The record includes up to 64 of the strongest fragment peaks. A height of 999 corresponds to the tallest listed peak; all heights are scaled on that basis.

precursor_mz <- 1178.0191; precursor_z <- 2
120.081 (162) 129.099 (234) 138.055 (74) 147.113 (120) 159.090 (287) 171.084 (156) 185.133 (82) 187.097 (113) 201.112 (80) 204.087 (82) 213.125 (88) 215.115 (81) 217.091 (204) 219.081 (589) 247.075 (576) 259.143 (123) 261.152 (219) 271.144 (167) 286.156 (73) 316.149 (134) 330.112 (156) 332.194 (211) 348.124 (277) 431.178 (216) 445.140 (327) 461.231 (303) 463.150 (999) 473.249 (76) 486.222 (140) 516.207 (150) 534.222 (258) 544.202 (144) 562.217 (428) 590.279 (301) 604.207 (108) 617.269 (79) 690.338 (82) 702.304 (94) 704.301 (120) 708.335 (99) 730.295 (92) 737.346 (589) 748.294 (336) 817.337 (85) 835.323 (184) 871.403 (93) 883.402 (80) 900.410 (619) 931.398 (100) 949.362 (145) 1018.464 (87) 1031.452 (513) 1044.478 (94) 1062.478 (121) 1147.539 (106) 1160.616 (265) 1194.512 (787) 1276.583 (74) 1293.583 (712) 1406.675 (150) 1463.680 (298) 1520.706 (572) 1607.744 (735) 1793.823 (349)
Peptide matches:
1) DMTDVWSGGIVYMYFEEANK (prob. 99%)
Modifications: none
Elemental formula: C106H151N23O34S2
Mass error: +0.1 ppm
Explained intensity: 76%
Cleavages seen: 18 of 19
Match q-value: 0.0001
Measured neutral mass: 2354.024 Da
Ions assigned: 463.15 -> b4, 1194.51 -> y9, 1607.74 -> y14, 1293.58 -> y10, 900.41 -> y7, 737.35 -> y6, 219.08 -> a2, 247.08 -> b2, 1520.71 -> y13, 1031.45 -> y8, 562.22 -> b5, 1793.82 -> y15, 748.29 -> b6, 445.14 -> b4-H2O, 461.23 -> y4, 590.28 -> y5, 1463.68 -> y12, 159.09 -> imm(W), 348.12 -> b3, 534.22 -> a5, 261.15 -> y2, 332.19 -> y3, 835.32 -> b7, 120.08 -> imm(F), 330.11 -> b3-H2O, 1406.68 -> y11, 949.36 -> b9, 544.20 -> b5-H2O, 316.15 -> internal-TDV, 147.11 -> y1, 730.30 -> b6-H2O, 286.16 -> internal-VW

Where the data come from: Digestion: trypsin.